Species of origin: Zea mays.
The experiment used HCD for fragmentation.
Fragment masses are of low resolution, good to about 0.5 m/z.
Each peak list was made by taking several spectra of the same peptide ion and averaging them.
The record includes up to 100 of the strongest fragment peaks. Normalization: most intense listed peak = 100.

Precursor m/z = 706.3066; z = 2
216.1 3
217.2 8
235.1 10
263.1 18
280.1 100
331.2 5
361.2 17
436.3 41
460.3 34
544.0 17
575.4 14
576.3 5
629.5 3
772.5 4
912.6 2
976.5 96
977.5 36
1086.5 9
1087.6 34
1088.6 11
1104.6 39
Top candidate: C(cam)FQWTNDVADR [0.99]
PTMs: carbamidomethylation on C1 | Chemical formula: C60H86N18O20S | Share of listed intensity explained: 90% | Backbone bonds with an ion: 5 of 10
Marked peaks: 361.2 (y3), 460.3 (y4), 575.4 (y5), 976.5 (y8), 1104.6 (y9), 436.3 (b3), 772.5 (y7-H2O), 1086.5 (y9-H2O), 1087.6 (y9-NH3), 544.0 (y9-H2O^2+), 280.1 (a2), 576.3 (y5 isotope), 977.5 (y8 isotope), 1088.6 (y9-NH3 isotope)